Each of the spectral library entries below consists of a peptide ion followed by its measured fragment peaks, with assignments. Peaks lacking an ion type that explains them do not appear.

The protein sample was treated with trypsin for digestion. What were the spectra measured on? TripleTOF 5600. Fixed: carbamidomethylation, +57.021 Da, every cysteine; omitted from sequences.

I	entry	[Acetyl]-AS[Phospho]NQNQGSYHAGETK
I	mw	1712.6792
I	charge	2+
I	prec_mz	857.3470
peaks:
[129.102, 6] y(1)-H2O
[147.111, 6] y(1)
[230.146, 6] y(2)-H2O
[248.160, 60] y(2)
[297.117, 85] b(3)-H3PO4
[377.204, 17] y(3)
[425.172, 56] b(4)-H3PO4
[434.222, 75] y(4)
[505.260, 100] y(5)
[539.220, 25] b(5)-H3PO4
[624.302, 12] y(6)-H2O
[642.313, 67] y(6)
[667.275, 21] b(6)-H3PO4
[805.370, 20] y(7)
[892.415, 20] y(8)
[949.437, 88] y(9)
[1060.490, 31] y(10)-NH3
[1077.511, 16] y(10)
[1111.468, 10] b(10)-H3PO4
[1174.525, 8] y(11)-NH3
[1182.494, 14] b(11)-H3PO4
[1239.533, 8] b(12)-H3PO4
[1368.572, 10] b(13)-H3PO4
[1466.527, 16] b(13)
Match confidence: 99%

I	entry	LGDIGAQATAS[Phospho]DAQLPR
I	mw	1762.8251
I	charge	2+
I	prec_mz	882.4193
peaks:
[272.170, 88] y(2)
[286.137, 59] b(3)
[328.161, 11] internal GAQA
[343.163, 15] internal GDIG
[371.226, 32] a(4)
[385.255, 69] y(3)
[399.224, 17] b(4)
[513.309, 24] y(4)
[584.344, 39] y(5)
[655.342, 14] b(7)
[699.371, 7] y(6)
[726.386, 26] b(8)
[739.844, 15] y(14)++
[768.386, 9] y(7)-H3PO4
[833.428, 100] parent-H3PO4++
[839.432, 52] y(8)-H3PO4
[866.393, 17] y(7)
[937.417, 17] y(8)
[940.488, 61] y(9)-H3PO4
[1109.492, 41] y(10)
[1139.582, 15] y(11)-H3PO4
[1219.564, 16] y(11)-H2O
[1220.547, 5] y(11)-NH3
[1237.577, 7] y(11)
[1267.635, 42] y(13)-H3PO4
[1365.627, 50] y(13)
Match confidence: 99%